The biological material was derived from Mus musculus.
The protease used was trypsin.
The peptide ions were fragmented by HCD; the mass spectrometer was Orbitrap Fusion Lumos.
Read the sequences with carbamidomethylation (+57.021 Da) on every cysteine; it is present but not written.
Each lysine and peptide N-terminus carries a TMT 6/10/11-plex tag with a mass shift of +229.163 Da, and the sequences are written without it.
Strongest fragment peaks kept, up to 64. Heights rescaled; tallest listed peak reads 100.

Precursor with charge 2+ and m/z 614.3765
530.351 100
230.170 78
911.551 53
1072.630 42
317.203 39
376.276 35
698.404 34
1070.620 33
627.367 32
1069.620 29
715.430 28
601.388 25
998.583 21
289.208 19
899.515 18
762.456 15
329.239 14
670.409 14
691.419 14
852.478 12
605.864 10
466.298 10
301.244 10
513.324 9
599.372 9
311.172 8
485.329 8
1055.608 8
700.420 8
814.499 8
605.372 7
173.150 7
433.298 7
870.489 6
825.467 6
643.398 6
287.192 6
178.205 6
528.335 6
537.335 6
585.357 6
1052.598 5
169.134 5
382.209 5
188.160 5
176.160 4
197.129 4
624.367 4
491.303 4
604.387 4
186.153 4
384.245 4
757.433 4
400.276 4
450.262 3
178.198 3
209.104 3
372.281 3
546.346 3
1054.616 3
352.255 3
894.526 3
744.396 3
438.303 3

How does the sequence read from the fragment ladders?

The precursor, m/z 614.3765 with charge state 2+, has neutral mass 1226.738 Da.

y ions, from the C-terminus, starting at water plus a proton (19.018):
y1 376.276: +357.258 = K(+229.16)
y2 433.298: +57.022 = G
y3 530.351: +97.053 = P
y4 601.388: +71.037 = A
y5 715.430: +114.042 = N
y6 814.499: +99.069 = V
y7 911.551: +97.052 = P
Last y ion to MH+: 316.19 = S with the terminal +229.16

The b series is read from the N-terminus and starts from a proton (1.007):
b1 317.203: +316.196 = S with the terminal +229.16
b3 513.324: +196.121 = a gap consistent with P + V
b4 627.367: +114.043 = N
b5 698.404: +71.037 = A
b7 852.478: +154.074 = a gap consistent with G + P
The whole peptide (MH+ - H2O) lies 357.26 above the last b ion, matching K(+229.16)

The spectrum is assigned to SPVNAPGK, calculated mass 1226.739 Da.

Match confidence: 99%
Identified fragments: 530.351: y_3, 230.170: cleaved tag, 911.551: y_7, 317.203: b_1, 376.276: y_1, 698.404: b_5, 627.367: b_4, 715.430: y_5, 601.388: y_4, 289.208: a_1, 670.409: a_5, 852.478: b_7, 605.864: precursor-17^2, 513.324: b_3, 599.372: a_4, 311.172: internal PVN, 485.329: a_3, 814.499: y_6, 605.372: precursor-18^2, 433.298: y_2, 169.134: internal PV-28, 382.209: internal PVNA, 197.129: internal PV, 894.526: y_7-17